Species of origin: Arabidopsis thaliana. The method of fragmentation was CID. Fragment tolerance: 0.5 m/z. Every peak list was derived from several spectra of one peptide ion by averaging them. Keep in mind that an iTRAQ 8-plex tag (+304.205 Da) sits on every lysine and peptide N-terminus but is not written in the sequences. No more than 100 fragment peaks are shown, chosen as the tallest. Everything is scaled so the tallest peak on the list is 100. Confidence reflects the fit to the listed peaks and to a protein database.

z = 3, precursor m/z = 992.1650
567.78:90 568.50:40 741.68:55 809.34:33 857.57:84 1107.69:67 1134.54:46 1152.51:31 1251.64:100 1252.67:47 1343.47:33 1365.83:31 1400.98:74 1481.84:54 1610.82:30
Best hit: DEEMNQTVIEGMGELHLEIIVDR (probable)
Modifications: only the fixed ones; Elemental formula: C119[13C]7H208N33[15N]O44S2; Theoretical neutral mass: 2973.4730 Da; Order not fixed by the main ion series: D1-M4, N5-T7, G11-E14, L15-H16, L17-V21
Fragment annotation: 857.57 [y7] | 1107.69 [y9] | 1481.84 [y13] | 741.68 [y13++] | 1610.82 [y14] | 809.34 [b4] | 1152.51 [b7] | 1251.64 [b8] | 1343.47 [b21++] | 1400.98 [b22++] | 1134.54 [b7-H2O] | 1252.67 [b8 isotope]